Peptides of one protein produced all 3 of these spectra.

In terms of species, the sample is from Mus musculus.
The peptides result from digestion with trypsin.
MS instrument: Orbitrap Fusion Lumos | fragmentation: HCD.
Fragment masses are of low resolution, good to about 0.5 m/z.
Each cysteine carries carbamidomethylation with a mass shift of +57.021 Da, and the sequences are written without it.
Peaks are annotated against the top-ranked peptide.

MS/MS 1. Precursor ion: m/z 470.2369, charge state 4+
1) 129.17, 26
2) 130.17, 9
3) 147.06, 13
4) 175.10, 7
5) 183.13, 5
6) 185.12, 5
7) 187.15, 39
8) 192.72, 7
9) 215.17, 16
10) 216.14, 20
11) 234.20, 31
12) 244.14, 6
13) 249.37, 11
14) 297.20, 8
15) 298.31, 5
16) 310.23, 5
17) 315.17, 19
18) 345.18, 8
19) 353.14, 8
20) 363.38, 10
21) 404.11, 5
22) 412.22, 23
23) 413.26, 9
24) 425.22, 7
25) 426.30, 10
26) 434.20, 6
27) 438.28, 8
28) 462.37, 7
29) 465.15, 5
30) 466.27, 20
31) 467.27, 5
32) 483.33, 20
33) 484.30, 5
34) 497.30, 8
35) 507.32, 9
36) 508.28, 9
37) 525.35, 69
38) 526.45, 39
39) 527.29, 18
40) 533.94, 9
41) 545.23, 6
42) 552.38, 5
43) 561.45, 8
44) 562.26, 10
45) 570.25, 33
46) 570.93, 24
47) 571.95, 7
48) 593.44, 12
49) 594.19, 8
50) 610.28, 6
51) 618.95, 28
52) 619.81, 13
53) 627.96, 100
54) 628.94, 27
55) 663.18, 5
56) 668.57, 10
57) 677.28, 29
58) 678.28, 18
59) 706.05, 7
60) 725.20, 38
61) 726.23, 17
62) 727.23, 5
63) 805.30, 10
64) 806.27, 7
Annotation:
| m/z | ion |
|---|---|
| 147.06 | y1 +K |
| 234.20 | y2 +S |
| 434.20 | y4 +AE |
| 562.26 | y5 +Q |
| 677.28 | y6 +D |
| 805.30 | y7 +K |
| 483.33 | y8(2+) +C |
| 570.25 | y10(2+) +SS |
| 627.96 | y11(2+) +D |
| 216.14 | b2 +SK |
| 315.17 | b3 +V |
| 412.22 | b4 +P |
| 525.35 | b5 +L |
| 345.18 | y3-H2O |
| 545.23 | y5-NH3 |
| 297.20 | b3-H2O |
| 507.32 | b5-H2O |
| 497.30 | a5 |
Top hit: SKVPLVDSSCKDQAESK
Probability correct: 99%
Close rivals: none in contention

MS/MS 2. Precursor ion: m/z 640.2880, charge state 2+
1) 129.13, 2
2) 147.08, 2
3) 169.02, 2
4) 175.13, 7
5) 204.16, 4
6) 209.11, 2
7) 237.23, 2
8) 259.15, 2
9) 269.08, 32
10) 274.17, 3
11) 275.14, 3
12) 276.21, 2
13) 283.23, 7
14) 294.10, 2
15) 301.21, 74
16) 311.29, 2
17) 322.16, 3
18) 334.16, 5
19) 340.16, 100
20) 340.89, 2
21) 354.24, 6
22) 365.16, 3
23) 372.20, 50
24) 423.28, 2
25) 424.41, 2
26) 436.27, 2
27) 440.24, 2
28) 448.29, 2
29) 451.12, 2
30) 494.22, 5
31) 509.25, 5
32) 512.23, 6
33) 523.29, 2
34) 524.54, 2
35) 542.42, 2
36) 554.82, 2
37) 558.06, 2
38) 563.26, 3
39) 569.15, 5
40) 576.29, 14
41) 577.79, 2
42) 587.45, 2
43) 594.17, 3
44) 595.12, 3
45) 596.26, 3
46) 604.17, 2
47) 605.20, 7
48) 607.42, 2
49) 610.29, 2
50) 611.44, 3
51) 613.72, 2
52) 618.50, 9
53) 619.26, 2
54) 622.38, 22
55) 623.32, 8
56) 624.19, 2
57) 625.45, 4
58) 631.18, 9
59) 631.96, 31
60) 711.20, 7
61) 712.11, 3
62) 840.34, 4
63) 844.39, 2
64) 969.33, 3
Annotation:
| m/z | ion |
|---|---|
| 175.13 | y1 +R |
| 436.27 | y3 +CT |
| 523.29 | y4 +S |
| 711.20 | y6 +ST |
| 840.34 | y7 +E |
| 969.33 | y8 +E |
| 311.29 | b3 +GPR |
| 440.24 | b4 +E |
| 569.15 | b5 +E |
| 844.39 | b8 +STS |
| 259.15 | y2-NH3 |
| 294.10 | b3-NH3 |
| 423.28 | b4-NH3 |
| 283.23 | a3 |
| 631.18 | prec-H2O(2+) |
| 712.11 | y6 13C |
Top hit: GPREESTSCTR
Probability correct: 99%
Close rivals: none in contention

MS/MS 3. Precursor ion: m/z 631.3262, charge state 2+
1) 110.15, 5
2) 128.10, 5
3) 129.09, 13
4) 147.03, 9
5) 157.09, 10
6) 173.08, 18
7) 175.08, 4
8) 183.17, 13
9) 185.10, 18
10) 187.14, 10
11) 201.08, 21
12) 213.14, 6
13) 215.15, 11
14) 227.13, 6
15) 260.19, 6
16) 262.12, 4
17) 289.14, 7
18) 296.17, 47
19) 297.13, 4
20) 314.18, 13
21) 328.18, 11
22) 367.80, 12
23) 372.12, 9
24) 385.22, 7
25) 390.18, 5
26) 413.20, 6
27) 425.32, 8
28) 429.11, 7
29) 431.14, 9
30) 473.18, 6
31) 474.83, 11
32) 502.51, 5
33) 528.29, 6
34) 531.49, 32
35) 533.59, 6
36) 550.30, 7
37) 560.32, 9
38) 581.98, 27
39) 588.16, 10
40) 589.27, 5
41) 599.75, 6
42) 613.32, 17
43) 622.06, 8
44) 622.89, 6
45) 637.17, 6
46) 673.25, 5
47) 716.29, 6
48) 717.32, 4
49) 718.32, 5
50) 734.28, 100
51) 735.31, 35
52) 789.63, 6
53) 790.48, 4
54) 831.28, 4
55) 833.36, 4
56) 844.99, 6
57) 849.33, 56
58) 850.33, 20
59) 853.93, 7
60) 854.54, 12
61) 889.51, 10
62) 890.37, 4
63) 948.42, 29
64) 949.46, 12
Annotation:
| m/z | ion |
|---|---|
| 147.03 | y1 +K |
| 262.12 | y2 +D |
| 390.18 | y3 +K |
| 550.30 | y4 +C |
| 637.17 | y5 +S |
| 734.28 | y6 +P |
| 367.80 | y6(2+) |
| 849.33 | y7 +D |
| 425.32 | y7(2+) |
| 948.42 | y8 +V |
| 474.83 | y8(2+) |
| 531.49 | y9(2+) +L |
| 581.98 | y10(2+) +T |
| 201.08 | b2 +VT |
| 314.18 | b3 +L |
| 413.20 | b4 +V |
| 528.29 | b5 +D |
| 129.09 | y1-H2O |
| 372.12 | y3-H2O |
| 716.29 | y6-H2O |
| 831.28 | y7-H2O |
| 183.17 | b2-H2O |
| 296.17 | b3-H2O |
| 173.08 | a2 |
| 385.22 | a4 |
| 735.31 | y6 13C |
| 850.33 | y7 13C |
| 949.46 | y8 13C |
Top hit: VTLVDPSCKDK
Probability correct: 99%
Close rivals: none in contention

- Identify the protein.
  Melanoma-associated antigen B4 (Mageb4, A2A9R3).

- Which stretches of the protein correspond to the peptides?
  GPREESTSCTR (88-98), SKVPLVDSSCKDQAESK (395-411), VTLVDPSCKDK (456-466).

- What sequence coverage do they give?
  39/556 residues (7%).